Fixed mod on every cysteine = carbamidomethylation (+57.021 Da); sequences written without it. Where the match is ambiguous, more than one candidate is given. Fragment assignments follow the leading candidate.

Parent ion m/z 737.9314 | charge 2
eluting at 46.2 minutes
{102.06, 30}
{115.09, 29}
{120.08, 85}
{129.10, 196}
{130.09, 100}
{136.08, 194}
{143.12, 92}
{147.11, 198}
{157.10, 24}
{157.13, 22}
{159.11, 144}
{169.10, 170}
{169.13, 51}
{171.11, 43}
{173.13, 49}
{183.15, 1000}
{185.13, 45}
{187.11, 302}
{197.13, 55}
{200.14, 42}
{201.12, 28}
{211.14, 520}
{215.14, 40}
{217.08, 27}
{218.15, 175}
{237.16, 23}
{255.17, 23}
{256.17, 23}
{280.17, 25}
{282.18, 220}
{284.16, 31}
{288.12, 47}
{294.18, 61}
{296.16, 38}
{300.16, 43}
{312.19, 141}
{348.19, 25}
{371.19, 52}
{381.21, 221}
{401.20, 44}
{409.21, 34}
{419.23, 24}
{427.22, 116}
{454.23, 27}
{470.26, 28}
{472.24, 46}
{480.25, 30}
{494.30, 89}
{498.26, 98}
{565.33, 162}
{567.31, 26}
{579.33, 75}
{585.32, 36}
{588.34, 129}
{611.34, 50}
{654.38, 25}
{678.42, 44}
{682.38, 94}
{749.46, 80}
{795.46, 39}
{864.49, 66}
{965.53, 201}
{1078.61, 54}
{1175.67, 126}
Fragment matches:
- y1, 147.11
- y2, 218.15
- y3, 381.21
- y4, 494.30
- y5, 565.33
- y6, 678.42
- y7, 749.46
- y8, 864.49
- y9, 965.53
- y10, 1078.61
- y11, 1175.67
- y11++, 588.34
- b2, 187.11
- y1-H2O, 129.10
- y1-NH3, 130.09
- y2-H2O, 200.14
- y2-NH3, 201.12
- y11-H2O++, 579.33
- b2-H2O, 169.10
- b3-H2O, 282.18
- a2, 159.11
- int. AI-CO, 157.13
- int. LP-CO, 183.15
- int. AI, 185.13
- int. LT-H2O, 197.13
- int. LP, 211.14
- int. LT, 215.14
- int. TD, 217.08
- int. AIA, 256.17
- int. TDA, 288.12
- int. PLT-H2O, 294.18
- int. DAI, 300.16
- int. PLT, 312.19
- int. ALY, 348.19
- int. DAIA, 371.19
- int. LTDA, 401.20
- int. ALYA, 419.23
- int. PLTD, 427.22
- int. PLTDA, 498.26
- int. PLTDAI, 611.34
- imm. Y, 136.08
Suggested sequence: VSLPLTDAIALYAK, 99%
Modifications: none | Formula: C69H115N15O20 | Matched intensity: 85% | Measured neutral mass: 1473.848 Da | Residues whose order the peaks leave open: V1-S2

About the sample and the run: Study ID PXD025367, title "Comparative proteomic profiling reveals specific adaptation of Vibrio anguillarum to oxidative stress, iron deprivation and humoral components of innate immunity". The biological source of the sample is Vibrio anguillarum. Proteolysis was carried out with trypsin. Instrument and fragmentation method: Q Exactive, HCD.